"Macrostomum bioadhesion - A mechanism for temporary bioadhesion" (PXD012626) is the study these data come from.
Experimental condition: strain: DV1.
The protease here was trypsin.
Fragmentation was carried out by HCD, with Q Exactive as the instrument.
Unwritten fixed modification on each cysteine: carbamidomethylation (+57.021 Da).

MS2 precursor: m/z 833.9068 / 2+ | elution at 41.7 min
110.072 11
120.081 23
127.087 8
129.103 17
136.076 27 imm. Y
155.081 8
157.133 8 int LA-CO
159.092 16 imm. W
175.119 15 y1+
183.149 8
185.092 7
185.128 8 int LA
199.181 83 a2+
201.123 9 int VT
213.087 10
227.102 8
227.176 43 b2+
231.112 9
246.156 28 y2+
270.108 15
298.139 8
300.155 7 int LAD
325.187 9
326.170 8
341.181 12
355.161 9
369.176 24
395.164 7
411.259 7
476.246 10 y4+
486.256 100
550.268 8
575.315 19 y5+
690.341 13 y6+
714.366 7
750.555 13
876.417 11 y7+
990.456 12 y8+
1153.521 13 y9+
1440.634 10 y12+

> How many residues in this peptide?
The peptide has 14 residues.

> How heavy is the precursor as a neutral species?
It is 1665.799 Da, since (m/z − 1.00728) × 2 gives that value.

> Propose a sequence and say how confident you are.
{"ILADTYNWDVTEAR": 0.99}

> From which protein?
Tr-type G domain-containing protein (A0A1I8GCB3), residues 625 to 638 (shared; other genes: 3).

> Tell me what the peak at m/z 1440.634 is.
m/z 1440.634 corresponds to y12+, i.e. the last 12 residues (ADTYNWDVTEAR), charge 1+.

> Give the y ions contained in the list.
y1, y2, y4, y5, y6, y7, y8, y9 and y12.

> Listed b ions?
b2.